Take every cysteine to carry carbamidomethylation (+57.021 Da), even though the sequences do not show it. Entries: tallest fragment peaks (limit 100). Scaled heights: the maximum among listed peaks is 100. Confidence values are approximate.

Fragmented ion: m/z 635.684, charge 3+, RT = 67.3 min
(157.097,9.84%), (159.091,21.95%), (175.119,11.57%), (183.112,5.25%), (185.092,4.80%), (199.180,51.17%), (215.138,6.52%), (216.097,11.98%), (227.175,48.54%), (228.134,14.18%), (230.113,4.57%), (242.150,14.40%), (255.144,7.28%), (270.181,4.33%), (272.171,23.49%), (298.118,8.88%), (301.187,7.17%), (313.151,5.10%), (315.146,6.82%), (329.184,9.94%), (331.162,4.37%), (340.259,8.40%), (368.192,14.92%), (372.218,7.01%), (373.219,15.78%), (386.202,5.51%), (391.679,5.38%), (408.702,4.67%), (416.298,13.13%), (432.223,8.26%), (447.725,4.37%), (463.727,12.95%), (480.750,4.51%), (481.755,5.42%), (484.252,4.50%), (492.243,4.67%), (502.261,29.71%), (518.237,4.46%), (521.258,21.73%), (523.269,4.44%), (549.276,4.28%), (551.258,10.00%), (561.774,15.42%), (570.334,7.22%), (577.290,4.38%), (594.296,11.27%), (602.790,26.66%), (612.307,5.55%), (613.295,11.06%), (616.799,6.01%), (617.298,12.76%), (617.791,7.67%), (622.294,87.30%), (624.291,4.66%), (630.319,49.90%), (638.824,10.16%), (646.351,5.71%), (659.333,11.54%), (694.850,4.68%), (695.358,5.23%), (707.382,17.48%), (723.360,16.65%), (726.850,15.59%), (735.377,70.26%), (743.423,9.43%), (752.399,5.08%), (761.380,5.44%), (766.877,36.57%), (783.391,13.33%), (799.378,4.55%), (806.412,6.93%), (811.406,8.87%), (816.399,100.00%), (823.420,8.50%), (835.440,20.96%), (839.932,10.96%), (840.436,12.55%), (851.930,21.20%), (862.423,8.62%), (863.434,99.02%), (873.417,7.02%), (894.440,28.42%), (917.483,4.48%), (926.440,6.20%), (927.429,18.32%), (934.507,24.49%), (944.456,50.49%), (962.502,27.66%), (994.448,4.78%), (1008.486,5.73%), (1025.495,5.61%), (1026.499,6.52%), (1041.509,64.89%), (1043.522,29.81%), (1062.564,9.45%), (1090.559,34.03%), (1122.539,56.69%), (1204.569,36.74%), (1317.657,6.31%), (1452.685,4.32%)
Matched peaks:
416.30 → y3 +IRK
646.35 → y5 +DD
761.38 → y6 +D
862.42 → y7 +T
1025.50 → y8 +Y
1122.54 → y9 +P
561.77 → y9^2
1452.69 → y12 +TTQ
726.85 → y12^2
783.39 → y13^2 +I
839.93 → y14^2 +I
227.18 → b2 +LL
340.26 → b3 +I
616.80 → y10-18^2
199.18 → a2
840.44 → y14^2 M+1
1026.50 → y8 M+1
Possible sequences:
  LLIITTQPYTDDDIRK | near certain
Formula: C85H141N21O28; Calculated mass: 1904.0255 Da; Share of listed intensity explained: 17%; Bonds covered: 9 of 15; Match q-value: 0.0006; Observed mass: 1904.030 Da

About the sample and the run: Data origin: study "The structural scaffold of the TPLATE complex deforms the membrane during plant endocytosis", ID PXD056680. Sample source (organism): Arabidopsis thaliana. Proteins were subjected to digestion with trypsin.